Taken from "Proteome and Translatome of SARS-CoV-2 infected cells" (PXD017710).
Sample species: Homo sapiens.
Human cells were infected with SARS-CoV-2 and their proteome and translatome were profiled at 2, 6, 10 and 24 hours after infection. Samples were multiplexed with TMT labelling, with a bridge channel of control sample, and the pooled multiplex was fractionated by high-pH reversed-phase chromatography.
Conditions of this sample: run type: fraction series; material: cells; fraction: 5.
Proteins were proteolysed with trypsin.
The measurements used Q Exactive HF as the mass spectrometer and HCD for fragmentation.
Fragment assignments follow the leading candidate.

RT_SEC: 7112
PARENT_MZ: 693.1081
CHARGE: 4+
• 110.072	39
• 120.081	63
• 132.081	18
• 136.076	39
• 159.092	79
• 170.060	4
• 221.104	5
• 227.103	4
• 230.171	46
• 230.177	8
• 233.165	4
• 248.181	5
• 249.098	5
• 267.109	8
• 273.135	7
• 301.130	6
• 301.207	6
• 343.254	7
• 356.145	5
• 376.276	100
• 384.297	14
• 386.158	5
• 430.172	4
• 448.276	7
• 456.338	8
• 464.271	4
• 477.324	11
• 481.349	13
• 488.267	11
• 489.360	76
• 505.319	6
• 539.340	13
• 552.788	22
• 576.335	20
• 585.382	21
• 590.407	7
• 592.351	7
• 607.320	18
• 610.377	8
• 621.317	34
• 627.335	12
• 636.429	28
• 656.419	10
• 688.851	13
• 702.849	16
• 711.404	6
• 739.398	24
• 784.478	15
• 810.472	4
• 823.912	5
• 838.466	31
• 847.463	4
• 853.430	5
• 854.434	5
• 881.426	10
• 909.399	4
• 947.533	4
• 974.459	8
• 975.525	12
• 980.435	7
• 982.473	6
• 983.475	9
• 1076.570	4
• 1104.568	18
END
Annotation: 110.07 is imm H, 120.08 is imm F, 136.08 is imm Y, 159.09 is imm W, 230.17 is tag ion, 249.10 is HE-H2O internal, 267.11 is HE internal, 273.14 is HY-CO internal, 301.13 is HY internal, 301.21 is b(1)+, 376.28 is y(1)+, 430.17 is EHY internal, 448.28 is b(2)+, 488.27 is b(6)++, 489.36 is y(2)+, 552.79 is b(7)++, 576.34 is b(3)+, 621.32 is b(8)++, 636.43 is y(3)+, 688.85 is parent-NH3++++, 702.85 is b(9)++, 711.40 is a(4)+, 739.40 is b(4)+, 810.47 is a(5)+, 823.91 is b(11)++, 838.47 is b(5)+, 881.43 is b(12)++, 947.53 is a(6)+, 974.46 is b(14)++, 975.53 is b(6)+, 1076.57 is a(7)+, 1104.57 is b(7)+
Proposed peptide: (+229.16)-AFQYVHEHYLEDADWFLK(+229.16) (prob. 99%)
Modifications: a TMT 6/10/11-plex tag on the N-terminus and a TMT 6/10/11-plex tag on K18
Formula: C127[13C]8H187N27[15N]2O34
Monoisotopic mass: 2768.4004 Da
Precursor error: +1.0 ppm
Bonds covered: 15 of 17
Organism: Homo sapiens
Residues whose order the peaks leave open: L10-E11, A13-D14
Another precursor seems to contribute: (+229.16)-SFYPEEVSSMVLTK(+229.16) [z=3] - 464.27 is b(2)+, 477.32 is y(2)+, 590.41 is y(3)+, 627.34 is b(3)+, 853.43 is b(5)+, 982.47 is b(6)+